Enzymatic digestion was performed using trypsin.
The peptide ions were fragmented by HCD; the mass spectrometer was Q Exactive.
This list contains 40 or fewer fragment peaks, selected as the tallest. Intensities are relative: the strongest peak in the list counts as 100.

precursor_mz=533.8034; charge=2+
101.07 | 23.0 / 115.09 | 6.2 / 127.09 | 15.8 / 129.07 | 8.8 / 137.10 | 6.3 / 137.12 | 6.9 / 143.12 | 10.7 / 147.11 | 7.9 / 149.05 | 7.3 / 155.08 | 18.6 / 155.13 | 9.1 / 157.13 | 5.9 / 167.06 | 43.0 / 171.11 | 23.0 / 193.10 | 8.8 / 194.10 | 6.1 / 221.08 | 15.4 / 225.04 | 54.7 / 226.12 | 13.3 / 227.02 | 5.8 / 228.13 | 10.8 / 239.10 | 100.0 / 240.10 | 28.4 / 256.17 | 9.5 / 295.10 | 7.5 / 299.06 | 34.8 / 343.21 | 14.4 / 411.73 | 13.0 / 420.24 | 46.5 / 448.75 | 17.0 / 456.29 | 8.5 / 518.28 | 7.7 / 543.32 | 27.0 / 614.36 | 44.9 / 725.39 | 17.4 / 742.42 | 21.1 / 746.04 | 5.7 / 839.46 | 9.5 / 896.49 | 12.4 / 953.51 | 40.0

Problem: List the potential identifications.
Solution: LGGPQASLSTK(+8)
Chance of being right: 99%

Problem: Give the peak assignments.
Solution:
420.24  y8 2+
614.36  y6
953.51  y10
543.32  y5
171.11  b2
101.07  imm(Q)
742.42  y7
155.08  int(GP)
725.39  y7-NH3
448.75  y9 2+
127.09  int(GP-CO)
343.21  y3
226.12  int(PQ)
411.73  y8-NH3 2+
896.49  y9
228.13  b3
143.12  a2
256.17  y2
839.46  y8
155.13  y1
456.29  y4
137.12  y1-H2O

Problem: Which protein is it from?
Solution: Peroxisomal 2,4-dienoyl-CoA reductase [(3E)-enoyl-CoA-producing] (DECR2, Q9NUI1), residues 220 to 230.

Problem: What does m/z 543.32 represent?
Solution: Ion y5 is the peak at m/z 543.32: the last 5 residues (SLSTK), charge 1+.